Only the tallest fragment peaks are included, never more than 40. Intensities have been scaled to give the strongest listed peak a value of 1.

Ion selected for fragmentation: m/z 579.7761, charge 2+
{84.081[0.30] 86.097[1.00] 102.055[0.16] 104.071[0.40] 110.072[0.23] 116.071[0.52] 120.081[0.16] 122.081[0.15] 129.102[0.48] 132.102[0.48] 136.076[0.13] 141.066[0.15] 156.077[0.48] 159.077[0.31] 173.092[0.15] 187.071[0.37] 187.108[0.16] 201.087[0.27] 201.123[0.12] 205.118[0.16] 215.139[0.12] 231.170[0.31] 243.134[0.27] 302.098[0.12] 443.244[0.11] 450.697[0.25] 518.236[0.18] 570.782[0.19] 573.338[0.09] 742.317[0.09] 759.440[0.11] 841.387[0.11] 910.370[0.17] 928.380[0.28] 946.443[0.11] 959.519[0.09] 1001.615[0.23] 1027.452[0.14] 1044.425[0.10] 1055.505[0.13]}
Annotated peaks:
y1 +L: 132.10
y2 +V: 231.17
b2 +GE: 187.07
b3 +D: 302.10
b9: 928.38
b10 +V: 1027.45
b9-H2O: 910.37
a2: 159.08
L/I immonium: 86.10
E immonium: 102.06
H immonium: 110.07
Best hit: GEDAM(+15.99)GHTIVL 0.90
PTMs: oxidation on M5 | Molecular formula: C48H79N13O18S | Calculated mass: 1157.5387 Da | Error: -0.9 ppm | Bonds covered: 4 of 10 | Protein match: GTPase IMAP family member 2 (GIMAP2, Q9UG22) | Residues: 134-144 | Organism: Homo sapiens | Precursor neutral mass: 1157.538 Da | Order taken from the database: G1-E2, A4-I9

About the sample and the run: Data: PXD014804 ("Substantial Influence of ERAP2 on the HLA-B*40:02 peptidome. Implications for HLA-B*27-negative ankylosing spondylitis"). The sample was taken from Homo sapiens. Recorded for this sample: strain: HMy2.C1R transfected with HLA-B*40:02; material: B lymphoblastoid cells; extract: HLA class I-bound peptides (W6/32 immunoaffinity, acid elution). The peptides under study were measured in the absence of a protease digestion step. Instrument and fragmentation method: Q Exactive, HCD.